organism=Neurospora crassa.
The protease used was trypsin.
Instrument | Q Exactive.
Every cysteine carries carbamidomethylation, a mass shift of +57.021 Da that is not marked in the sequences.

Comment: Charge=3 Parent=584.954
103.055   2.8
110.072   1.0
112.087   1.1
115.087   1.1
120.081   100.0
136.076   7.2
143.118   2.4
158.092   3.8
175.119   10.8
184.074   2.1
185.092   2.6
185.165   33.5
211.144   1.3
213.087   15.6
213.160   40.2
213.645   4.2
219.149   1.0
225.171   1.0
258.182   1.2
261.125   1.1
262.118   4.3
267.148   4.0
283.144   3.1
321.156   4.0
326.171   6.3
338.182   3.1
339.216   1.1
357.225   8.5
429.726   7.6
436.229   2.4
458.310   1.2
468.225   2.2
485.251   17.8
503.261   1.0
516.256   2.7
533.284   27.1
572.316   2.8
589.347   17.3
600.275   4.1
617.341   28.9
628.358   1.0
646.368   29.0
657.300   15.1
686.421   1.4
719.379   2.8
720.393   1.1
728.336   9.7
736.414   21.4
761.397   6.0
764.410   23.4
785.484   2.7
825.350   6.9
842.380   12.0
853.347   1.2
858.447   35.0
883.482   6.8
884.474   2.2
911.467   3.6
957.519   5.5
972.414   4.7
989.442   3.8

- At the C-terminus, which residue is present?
  It is arginine (R).

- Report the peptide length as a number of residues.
  Number of residues: 14.

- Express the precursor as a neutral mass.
  It comes to 1751.840 Da, via (m/z − 1.00728) × 3.

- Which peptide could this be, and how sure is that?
  1. RISPYFFNAGDFYR (99%)

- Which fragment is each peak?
  Imm-R-NH3 112.087
Imm-F 120.081
Imm-Y 136.076
y1-NH3 158.092
y1 175.119
int. SP 185.092
int. PY 261.125
int. FN 262.118
y2-NH3 321.156
y2 338.182
b3-H2O 339.216
b3 357.225
y3-NH3 468.225
y3 485.251
a5 589.347
y4 600.275
b5 617.341
y5 657.300
y6 728.336
a6 736.414
b6 764.410
y7-NH3 825.350
y7 842.380
y8-NH3 972.414
y8 989.442

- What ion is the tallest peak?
  The signal at m/z 120.081 corresponds to Imm-F, namely the immonium ion of phenylalanine.

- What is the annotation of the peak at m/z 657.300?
  m/z 657.300, ion y5, the last 5 residues (GDFYR), charge 1+.